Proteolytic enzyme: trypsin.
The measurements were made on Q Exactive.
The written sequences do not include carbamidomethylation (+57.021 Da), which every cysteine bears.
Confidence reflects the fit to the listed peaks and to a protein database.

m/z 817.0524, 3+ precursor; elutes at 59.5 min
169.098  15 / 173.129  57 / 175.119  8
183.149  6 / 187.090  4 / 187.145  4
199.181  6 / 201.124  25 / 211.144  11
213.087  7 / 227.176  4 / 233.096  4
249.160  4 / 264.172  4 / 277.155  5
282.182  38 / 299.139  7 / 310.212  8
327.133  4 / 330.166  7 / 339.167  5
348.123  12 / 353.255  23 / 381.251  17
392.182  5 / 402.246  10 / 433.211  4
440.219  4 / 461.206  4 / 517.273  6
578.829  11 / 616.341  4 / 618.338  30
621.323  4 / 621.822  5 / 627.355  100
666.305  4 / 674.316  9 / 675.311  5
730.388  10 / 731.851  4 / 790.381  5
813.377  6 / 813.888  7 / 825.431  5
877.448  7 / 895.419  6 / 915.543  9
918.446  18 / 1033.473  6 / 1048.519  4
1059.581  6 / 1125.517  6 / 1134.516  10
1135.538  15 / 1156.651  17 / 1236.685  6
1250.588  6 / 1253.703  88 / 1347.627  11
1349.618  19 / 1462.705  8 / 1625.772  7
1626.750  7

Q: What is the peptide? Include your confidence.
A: SIMTDLYYLSQTDGAGDWREK
How sure: 0.99
Alternatives: none found

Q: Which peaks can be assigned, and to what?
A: 173.13 is a2, 618.34 is y4, 201.12 is b2, 1349.62 is y12, 918.45 is y8, 348.12 is int. MTD, 1134.52 is y10, 1462.71 is y13, 330.17 is int. TDL, 1625.77 is y14, 813.38 is y14++, 1033.47 is y9, 675.31 is y12++, 392.18 is int. DLY, 790.38 is y6, 440.22 is int. LYY, 731.85 is y13++, 666.31 is y12-H2O++, 461.21 is int. IMTD, 433.21 is b4
Likely interfering peptide: LIAQACVSIFPDSGNFNVDNIR [z=3] - 175.12 is y1, 227.18 is b2, 402.25 is y3, 517.27 is y4, 616.34 is y5, 730.39 is y6, 1048.52 is y9, 1347.63 is y12